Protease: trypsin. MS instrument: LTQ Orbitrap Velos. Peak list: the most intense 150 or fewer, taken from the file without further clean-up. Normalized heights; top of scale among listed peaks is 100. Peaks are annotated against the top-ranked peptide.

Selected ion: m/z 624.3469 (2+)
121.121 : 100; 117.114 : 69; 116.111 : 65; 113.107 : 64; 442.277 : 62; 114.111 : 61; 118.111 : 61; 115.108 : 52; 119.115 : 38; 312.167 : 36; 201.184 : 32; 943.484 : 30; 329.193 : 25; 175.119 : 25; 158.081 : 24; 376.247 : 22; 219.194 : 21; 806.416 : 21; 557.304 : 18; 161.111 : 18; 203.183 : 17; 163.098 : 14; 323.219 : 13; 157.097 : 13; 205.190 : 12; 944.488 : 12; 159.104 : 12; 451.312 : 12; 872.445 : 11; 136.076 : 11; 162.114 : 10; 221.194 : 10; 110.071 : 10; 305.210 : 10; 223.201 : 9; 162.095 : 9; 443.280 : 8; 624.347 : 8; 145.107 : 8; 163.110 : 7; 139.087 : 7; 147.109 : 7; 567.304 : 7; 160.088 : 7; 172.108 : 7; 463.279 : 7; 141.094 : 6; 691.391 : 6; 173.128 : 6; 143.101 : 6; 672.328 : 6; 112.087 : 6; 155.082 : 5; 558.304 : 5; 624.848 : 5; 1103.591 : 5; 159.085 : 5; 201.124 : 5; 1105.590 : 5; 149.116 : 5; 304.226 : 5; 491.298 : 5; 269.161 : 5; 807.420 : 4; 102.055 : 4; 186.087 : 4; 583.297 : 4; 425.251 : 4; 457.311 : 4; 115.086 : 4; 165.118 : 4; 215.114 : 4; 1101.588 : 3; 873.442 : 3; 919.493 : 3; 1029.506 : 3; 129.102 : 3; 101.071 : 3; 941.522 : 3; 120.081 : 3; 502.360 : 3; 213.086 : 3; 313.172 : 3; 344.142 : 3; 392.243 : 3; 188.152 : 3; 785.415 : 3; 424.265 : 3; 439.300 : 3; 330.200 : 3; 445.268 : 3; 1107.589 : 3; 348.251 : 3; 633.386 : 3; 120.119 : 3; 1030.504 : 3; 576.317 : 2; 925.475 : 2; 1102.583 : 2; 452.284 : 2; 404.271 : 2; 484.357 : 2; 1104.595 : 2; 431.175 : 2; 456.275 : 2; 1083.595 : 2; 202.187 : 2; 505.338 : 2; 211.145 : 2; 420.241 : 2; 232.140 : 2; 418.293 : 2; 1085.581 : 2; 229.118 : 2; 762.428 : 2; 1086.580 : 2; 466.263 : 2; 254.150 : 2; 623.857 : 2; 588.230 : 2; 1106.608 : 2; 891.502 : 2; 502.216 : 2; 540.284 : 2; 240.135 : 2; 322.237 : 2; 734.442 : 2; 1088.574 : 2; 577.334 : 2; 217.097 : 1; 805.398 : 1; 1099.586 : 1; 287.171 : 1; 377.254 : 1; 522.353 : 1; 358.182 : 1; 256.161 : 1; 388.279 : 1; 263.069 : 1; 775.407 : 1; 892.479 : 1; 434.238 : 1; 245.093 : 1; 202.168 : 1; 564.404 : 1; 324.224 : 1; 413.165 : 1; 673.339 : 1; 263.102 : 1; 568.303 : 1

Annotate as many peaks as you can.
121.121  reporter ion
117.114  reporter ion
116.111  reporter ion
113.107  reporter ion
442.277  y4
114.111  reporter ion
118.111  reporter ion
115.108  reporter ion
119.115  reporter ion
312.167  y3-NH3
329.193  y3
175.119  y1
376.247  b1
806.416  b5
557.304  y5
872.445  y8
305.210  intact tag
443.280  y4+i
624.347  parent^2
463.279  b2
691.391  b4
672.328  y6
112.087  imm R-NH3
558.304  y5+i
624.848  parent^2+i
807.420  b5+i
425.251  y4-NH3
215.114  y2-NH3
873.442  y8+i
919.493  b6
313.172  y3-NH3+i
344.142  internal-LDD
785.415  y7
424.265  y4-H2O
445.268  b2-H2O
348.251  a1
120.119  reporter ion
431.175  internal-SLDD
232.140  y2
891.502  a6
540.284  y5-NH3
377.254  b1+i

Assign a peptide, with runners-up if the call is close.
1) [+304.2054]-ASLDDLPGR: very high

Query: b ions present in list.
b1, b2, b4, b5 and b6.

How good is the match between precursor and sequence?
Calc. m/z 624.3485, error -2.5 ppm.